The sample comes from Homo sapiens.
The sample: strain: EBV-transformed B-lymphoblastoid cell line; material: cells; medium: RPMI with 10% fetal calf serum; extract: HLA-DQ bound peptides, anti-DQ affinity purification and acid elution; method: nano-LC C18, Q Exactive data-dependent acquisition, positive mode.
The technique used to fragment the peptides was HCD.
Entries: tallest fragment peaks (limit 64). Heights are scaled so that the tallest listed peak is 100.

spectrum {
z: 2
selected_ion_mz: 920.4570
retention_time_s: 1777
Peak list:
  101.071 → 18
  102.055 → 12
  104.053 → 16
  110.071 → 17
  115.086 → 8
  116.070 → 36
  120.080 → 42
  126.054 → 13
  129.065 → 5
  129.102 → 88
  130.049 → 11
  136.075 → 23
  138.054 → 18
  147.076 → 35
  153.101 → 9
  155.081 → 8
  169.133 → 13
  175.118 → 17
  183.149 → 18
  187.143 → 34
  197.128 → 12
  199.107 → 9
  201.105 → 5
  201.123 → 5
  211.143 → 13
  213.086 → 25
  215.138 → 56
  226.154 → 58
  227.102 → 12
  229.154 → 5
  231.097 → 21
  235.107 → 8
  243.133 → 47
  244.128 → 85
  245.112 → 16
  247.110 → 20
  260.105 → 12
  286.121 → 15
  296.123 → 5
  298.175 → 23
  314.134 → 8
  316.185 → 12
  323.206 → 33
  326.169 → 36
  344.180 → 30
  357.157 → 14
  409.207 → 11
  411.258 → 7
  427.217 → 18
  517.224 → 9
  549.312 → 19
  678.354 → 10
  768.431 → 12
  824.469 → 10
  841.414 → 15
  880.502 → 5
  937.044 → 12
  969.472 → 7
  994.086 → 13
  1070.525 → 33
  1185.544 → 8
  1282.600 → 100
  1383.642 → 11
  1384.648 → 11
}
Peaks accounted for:
- 175.118: y1 +R
- 549.312: y4 +FQV
- 678.354: y5 +E
- 841.414: y6 +Y
- 969.472: y7 +Q
- 1070.525: y8 +T
- 1185.544: y9 +D
- 1282.600: y10 +P
- 1383.642: y11 +T
- 243.133: b2 +LE
- 344.180: b3 +T
- 326.169: b3-H2O
- 215.138: a2
- 316.185: a3
- 296.123: int(TPD-H2O)
- 314.134: int(TPD)
- 427.217: int(LTPD)
- 101.071: Q immonium
- 102.055: E immonium
- 120.080: F immonium
- 136.075: Y immonium
- 1384.648: y11 M+1
Proposed sequence: LETLTPDTQYEFQVR
Match confidence: confident, 99%
Modified residues: none; Formula: C82H126N20O28; Theoretical neutral mass: 1838.9050 Da; Precursor mass error: -3.0 ppm; Explained intensity: 40%; Bonds covered: 11 of 14; Source protein: Interleukin-2 receptor subunit beta (IL2RB, P14784); Protein positions: 195-209; Observed mass: 1838.899 Da